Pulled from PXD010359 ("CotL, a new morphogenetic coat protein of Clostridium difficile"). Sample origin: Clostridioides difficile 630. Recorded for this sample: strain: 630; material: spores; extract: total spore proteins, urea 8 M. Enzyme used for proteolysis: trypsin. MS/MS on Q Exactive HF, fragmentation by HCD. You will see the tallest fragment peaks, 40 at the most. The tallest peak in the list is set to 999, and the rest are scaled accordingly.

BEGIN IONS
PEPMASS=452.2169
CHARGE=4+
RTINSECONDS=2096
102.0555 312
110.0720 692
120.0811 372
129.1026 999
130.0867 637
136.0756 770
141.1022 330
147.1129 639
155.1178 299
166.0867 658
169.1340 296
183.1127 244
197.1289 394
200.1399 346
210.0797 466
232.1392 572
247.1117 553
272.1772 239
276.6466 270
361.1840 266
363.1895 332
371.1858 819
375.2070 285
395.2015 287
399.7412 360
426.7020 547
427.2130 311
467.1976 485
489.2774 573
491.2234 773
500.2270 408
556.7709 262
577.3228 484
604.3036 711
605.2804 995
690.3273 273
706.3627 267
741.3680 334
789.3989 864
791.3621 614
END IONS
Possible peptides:
1. VM[Oxidation]YGINIEEHDKEGR: firm, 99%
Modified residues: oxidation on M2; Chemical formula: C76H120N22O27S; Calculated mass: 1804.8414 Da; Error: -1.6 ppm; Observed mass: 1804.838 Da; Order taken from the database: V1-M2, Y3-G4, I5-N6, G14-R15
Assigned peaks:
mz,ion
605.28,y10-17^2
789.40,b7-18
371.19,y6^2
491.22,y8-18^2
136.08,imm Y
604.30,y5
110.07,imm H
489.28,y4
232.14,y2
247.11,b2
426.70,y7-18^2
467.20,b4
500.23,y8^2
741.37,y6
102.06,imm E
690.33,y12-17^2
361.18,y3
556.77,y9^2
183.11,b2-64